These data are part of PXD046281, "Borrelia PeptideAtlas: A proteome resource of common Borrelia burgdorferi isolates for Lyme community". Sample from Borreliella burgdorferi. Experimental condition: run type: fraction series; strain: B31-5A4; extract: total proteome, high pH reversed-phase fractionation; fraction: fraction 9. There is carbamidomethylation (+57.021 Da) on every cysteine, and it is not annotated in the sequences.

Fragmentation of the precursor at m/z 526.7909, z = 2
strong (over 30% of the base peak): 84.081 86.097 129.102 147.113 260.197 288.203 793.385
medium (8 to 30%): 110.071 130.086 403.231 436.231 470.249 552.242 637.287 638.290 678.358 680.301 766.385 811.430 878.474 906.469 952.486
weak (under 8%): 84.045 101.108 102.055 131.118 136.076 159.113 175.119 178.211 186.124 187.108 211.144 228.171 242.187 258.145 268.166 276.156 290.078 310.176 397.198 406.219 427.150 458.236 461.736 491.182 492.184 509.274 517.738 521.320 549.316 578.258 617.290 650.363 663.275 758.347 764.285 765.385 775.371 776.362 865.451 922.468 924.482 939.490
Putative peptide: KGT[Phospho]EIALIK [99%]
Modified residues: phosphorylation on T3 | Precursor error: -0.6 ppm | Bond coverage: 5 of 8 | Residues the ladder does not order: T3-A6
Ions assigned:
Imm-E-H2O	84.05
Imm-K-NH3	84.08
Imm-L/I	86.10
a1+	101.11
Imm-E	102.06
y1-H2O+	129.10
y1-NH3+	130.09
y1+	147.11
b2+	186.12
y2-H2O+	242.19
y2+	260.20
b7++	397.20
b6-NH3+	663.28
b6+	680.30
a7+	765.39
b7-H2O+	775.37
b7-NH3+	776.36
b7+	793.39
a8+	878.47
b8+	906.47
y8+	924.48